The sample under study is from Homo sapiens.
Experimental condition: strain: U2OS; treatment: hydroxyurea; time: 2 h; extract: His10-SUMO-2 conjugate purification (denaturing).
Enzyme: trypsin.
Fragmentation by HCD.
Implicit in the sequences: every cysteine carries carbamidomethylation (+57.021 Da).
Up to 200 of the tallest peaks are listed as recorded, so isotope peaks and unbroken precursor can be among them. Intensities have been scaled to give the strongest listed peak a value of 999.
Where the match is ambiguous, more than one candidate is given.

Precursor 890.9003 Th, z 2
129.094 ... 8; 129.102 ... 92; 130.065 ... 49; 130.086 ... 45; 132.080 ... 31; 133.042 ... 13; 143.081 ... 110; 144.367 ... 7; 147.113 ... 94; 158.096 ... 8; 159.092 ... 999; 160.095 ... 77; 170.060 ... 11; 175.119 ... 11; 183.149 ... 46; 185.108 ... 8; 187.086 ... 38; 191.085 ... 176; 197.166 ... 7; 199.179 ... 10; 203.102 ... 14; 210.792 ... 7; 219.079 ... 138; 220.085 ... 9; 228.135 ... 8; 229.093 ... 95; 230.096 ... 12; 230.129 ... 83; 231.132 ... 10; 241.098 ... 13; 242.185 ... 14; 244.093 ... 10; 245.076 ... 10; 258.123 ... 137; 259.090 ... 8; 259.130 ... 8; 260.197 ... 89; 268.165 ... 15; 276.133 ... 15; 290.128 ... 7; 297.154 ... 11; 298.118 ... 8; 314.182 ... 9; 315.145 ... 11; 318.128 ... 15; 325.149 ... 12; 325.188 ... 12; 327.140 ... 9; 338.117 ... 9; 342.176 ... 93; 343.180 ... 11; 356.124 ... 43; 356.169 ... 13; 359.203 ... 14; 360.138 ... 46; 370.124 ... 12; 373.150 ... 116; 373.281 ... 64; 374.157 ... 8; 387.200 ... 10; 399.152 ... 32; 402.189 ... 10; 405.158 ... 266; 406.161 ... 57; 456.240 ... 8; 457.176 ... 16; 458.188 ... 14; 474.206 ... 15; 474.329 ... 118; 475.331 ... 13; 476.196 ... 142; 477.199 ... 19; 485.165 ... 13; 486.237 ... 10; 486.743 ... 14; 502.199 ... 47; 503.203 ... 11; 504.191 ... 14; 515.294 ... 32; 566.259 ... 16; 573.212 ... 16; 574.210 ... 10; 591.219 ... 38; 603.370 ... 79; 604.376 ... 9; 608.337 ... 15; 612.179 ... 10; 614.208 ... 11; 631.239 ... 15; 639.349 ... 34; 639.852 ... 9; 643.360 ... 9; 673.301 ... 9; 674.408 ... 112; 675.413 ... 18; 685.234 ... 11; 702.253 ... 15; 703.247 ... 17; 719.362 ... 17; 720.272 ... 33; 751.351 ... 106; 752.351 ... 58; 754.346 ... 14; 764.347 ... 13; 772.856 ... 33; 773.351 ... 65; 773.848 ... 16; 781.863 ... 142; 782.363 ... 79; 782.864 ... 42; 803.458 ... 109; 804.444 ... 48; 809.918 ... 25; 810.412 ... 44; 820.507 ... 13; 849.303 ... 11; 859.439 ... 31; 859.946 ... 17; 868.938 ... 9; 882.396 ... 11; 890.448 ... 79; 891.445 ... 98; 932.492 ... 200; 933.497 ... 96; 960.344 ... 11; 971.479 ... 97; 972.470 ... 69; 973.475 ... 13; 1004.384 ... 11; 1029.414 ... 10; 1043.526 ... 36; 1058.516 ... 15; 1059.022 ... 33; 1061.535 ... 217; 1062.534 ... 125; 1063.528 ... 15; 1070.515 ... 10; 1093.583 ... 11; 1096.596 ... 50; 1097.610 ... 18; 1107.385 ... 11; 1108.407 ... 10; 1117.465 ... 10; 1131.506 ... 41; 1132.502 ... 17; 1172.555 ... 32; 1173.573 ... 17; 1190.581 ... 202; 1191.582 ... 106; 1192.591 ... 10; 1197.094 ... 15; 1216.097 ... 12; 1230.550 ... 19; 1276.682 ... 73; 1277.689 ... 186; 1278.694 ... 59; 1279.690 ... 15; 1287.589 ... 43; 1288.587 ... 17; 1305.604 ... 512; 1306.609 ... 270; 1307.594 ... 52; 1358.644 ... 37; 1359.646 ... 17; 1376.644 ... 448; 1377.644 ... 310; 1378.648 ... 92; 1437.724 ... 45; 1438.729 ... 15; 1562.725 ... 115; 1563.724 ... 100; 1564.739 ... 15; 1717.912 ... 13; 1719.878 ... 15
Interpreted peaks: 147.113 [y_1] | 260.197 [y_2] | 373.281 [y_3] | 474.329 [y_4] | 603.370 [y_5] | 674.408 [y_6] | 803.458 [y_7] | 932.492 [y_8] | 1061.535 [y_9] | 1190.581 [y_10] | 1305.604 [y_11] | 1376.644 [y_12] | 1562.725 [y_13] | 781.863 [y_13^2+] | 219.079 [b_2] | 405.158 [b_3] | 476.196 [b_4] | 591.219 [b_5] | 720.272 [b_6] | 849.303 [b_7] | 1107.385 [b_9] | 129.102 [y_1-18] | 130.086 [y_1-17] | 242.185 [y_2-18] | 1043.526 [y_9-18] | 1287.589 [y_11-18] | 772.856 [y_13-18^2+] | 773.351 [y_13-17^2+] | 458.188 [b_4-18] | 573.212 [b_5-18] | 702.253 [b_6-18] | 960.344 [b_8-18] | 191.085 [a_2] | 230.129 [int(WA-28)] | 245.076 [int(DE)] | 258.123 [int(WA)] | 318.128 [int(MW)] | 373.150 [int(WAD)] | 504.191 [int(MWAD)] | 159.092 [imm. W] | 160.095 [imm. W M+1] | 220.085 [b_2 M+1] | 231.132 [int(WA-28) M+1] | 374.157 [int(WAD) M+1] | 406.161 [b_3 M+1] | 475.331 [y_4 M+1] | 477.199 [b_4 M+1] | 574.210 [b_5-18 M+1] | 604.376 [y_5 M+1] | 675.413 [y_6 M+1] | 773.848 [y_13-17^2+ M+1] | 782.363 [y_13^2+ M+1] | 782.864 [y_13^2+ M+2] | 933.497 [y_8 M+1] | 1062.534 [y_9 M+1] | 1191.582 [y_10 M+1] | 1192.591 [y_10 M+2] | 1288.587 [y_11-18 M+1] | 1306.609 [y_11 M+1] | 1377.644 [y_12 M+1] | 1378.648 [y_12 M+2] | 1563.724 [y_13 M+1] | 1564.739 [y_13 M+2]
What it could be:
* SMWADEEEEAETLLK, probability 0.99
Chemical formula: C76H117N17O30S
Calculated mass: 1779.7873 Da
Intensity explained: 70%
Bonds covered: 13 of 14
Protein match: Structure-specific endonuclease subunit SLX4 (SLX4, Q8IY92)
Organism: Homo sapiens
Order taken from the database: S1-M2